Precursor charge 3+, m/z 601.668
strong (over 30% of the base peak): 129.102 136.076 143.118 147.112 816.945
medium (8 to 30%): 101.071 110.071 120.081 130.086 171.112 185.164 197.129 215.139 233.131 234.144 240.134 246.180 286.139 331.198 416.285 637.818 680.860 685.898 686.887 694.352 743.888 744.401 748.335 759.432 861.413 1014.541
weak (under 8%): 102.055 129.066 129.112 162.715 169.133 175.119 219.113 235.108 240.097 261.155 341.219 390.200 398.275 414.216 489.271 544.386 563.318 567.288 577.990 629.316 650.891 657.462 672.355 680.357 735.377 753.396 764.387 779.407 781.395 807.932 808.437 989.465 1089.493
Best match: AVDFAERHGYIKGIVK
Probability correct: 0.99
PTMs: none | Intensity explained: 62% | Cleavages seen: 9 of 15 | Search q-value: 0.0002 | Order not shown by the fragments: A5-Y10, G13-I14
Fragment ions: 102.055 Imm-E; 110.071 Imm-H; 120.081 Imm-F; 129.102 y1-H2O; 129.112 Imm-R; 130.086 y1-NH3; 136.076 Imm-Y; 143.118 a2; 147.112 y1; 171.112 b2; 219.113 internal FA; 246.180 y2; 286.139 b3; 398.275 y4-H2O; 416.285 y4; 544.386 y5; 577.990 y15 3+; 657.462 y6; 685.898 y12 2+; 694.352 b12 2+; 759.432 y13 2+; 779.407 b14 2+; 807.932 y14-H2O 2+; 808.437 y14-NH3 2+; 816.945 y14 2+

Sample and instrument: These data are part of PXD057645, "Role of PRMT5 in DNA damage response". This sample is of Homo sapiens origin. Digestion was done with trypsin. Instrument: Orbitrap Exploris 240; fragmentation: HCD.